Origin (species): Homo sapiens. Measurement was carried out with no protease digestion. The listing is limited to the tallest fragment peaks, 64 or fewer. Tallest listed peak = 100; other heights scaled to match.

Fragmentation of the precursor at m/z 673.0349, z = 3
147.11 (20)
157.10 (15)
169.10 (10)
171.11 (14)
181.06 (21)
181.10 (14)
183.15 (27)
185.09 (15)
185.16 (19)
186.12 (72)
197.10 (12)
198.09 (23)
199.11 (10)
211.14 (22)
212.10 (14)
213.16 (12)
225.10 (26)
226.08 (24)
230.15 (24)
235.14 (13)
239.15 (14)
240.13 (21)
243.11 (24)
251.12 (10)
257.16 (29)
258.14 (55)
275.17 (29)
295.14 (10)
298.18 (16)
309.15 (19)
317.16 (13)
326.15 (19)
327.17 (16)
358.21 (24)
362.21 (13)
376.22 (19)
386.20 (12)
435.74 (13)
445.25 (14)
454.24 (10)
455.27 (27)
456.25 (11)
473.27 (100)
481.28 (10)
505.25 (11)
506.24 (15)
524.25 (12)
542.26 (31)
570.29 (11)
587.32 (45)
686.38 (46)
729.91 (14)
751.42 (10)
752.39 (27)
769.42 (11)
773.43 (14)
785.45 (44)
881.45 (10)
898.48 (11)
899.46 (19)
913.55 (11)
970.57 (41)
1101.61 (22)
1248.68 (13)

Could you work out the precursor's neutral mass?
Evaluating 3 × (m/z − 1.00728) gives 2016.083 Da.

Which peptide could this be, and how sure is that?
- QNTKSPLFMGKVVNPTQK, probability 0.99

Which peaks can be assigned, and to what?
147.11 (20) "y1"
157.10 (15) "int(SP-CO)"
169.10 (10) "?"
171.11 (14) "int(PT-CO)"
181.06 (21) "?"
181.10 (14) "int(PT-H2O)"
183.15 (27) "int(PL-CO)"
185.09 (15) "int(SP)"
185.16 (19) "?"
186.12 (72) "int(GK)"
197.10 (12) "?"
198.09 (23) "?"
199.11 (10) "int(PT)"
211.14 (22) "int(PL)"
212.10 (14) "int(NP)"
213.16 (12) "?"
225.10 (26) "b2-H2O"
226.08 (24) "b2-NH3"
230.15 (24) "int(TK)"
235.14 (13) "?"
239.15 (14) "?"
240.13 (21) "?"
243.11 (24) "b2"
251.12 (10) "?"
257.16 (29) "y2-H2O"
258.14 (55) "y2-NH3"
275.17 (29) "y2"
295.14 (10) "?"
298.18 (16) "int(SPL)"
309.15 (19) "int(PTQ-H2O)"
317.16 (13) "int(MGK)"
326.15 (19) "b3-H2O"
327.17 (16) "int(PTQ)"
358.21 (24) "y3-H2O"
362.21 (13) "?"
376.22 (19) "y3"
386.20 (12) "?"
435.74 (13) "?"
445.25 (14) "int(SPLF)"
454.24 (10) "b4-H2O"
455.27 (27) "y4-H2O"
456.25 (11) "?"
473.27 (100) "y4"
481.28 (10) "?"
505.25 (11) "?"
506.24 (15) "?"
524.25 (12) "?"
542.26 (31) "b5-NH3"
570.29 (11) "y5-NH3"
587.32 (45) "y5"
686.38 (46) "y6"
729.91 (14) "y13^2"
751.42 (10) "?"
752.39 (27) "b7-NH3"
769.42 (11) "b7"
773.43 (14) "y14^2"
785.45 (44) "y7"
881.45 (10) "?"
898.48 (11) "b8-H2O"
899.46 (19) "b8-NH3"
913.55 (11) "y8"
970.57 (41) "y9"
1101.61 (22) "y10"
1248.68 (13) "y11"

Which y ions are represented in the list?
y1, y2, y3, y4, y5, y6, y7, y8, y9, y10, y11, y13 and y14.